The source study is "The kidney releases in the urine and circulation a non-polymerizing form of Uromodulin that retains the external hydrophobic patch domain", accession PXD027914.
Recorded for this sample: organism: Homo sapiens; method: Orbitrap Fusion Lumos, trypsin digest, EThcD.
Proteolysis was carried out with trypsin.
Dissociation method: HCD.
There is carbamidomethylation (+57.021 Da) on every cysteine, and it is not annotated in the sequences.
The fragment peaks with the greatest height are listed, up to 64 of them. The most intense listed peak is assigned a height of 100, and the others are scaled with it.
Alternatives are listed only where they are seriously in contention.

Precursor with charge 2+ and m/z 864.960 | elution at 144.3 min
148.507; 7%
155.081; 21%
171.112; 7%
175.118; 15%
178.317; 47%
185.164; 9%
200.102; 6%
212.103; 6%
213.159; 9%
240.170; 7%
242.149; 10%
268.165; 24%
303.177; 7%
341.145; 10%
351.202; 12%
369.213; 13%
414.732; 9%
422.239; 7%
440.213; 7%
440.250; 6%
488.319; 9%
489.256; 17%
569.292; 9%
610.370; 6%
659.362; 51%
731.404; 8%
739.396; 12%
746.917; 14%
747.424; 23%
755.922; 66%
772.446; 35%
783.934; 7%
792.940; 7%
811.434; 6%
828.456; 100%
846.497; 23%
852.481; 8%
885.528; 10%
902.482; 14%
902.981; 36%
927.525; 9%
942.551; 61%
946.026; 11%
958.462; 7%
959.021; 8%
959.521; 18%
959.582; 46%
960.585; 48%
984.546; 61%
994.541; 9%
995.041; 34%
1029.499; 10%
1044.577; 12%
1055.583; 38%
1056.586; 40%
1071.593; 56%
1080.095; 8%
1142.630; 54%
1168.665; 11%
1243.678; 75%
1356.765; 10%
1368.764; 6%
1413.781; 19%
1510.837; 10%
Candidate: MSPGLTAEGLIGLWQR
P(correct): 99%
Modifications: none; Formula: C77H125N21O22S; Calculated monoisotopic mass: 1727.9029 Da; Bonds covered: 13 of 15; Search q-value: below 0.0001; Neutral mass: 1727.905 Da
Ions assigned: 175.118 y1, 268.165 int. PGL, 303.177 y2, 369.213 int. PGLT, 440.250 int. PGLTA, 489.256 y3, 569.292 int. PGLTAE, 659.362 y5, 746.917 y14-H2O++, 755.922 y14++, 772.446 y6, 885.528 y7, 942.551 y8, 1071.593 y9, 1142.630 y10, 1243.678 y11, 1356.765 y12, 1413.781 y13, 1510.837 y14
Probable co-eluting peptide: IVFLHHVLPGPASQSYGLAVAQLAGVPNEVITR/4 at m/z 864.23, with 213.159 b2, 488.319 y4, 610.370 b5, 731.404 y6, 747.424 b6, 828.456 y7, 846.497 b7, 927.525 y8, 959.582 b8, 984.546 y9, 1055.583 y10, 1168.665 y11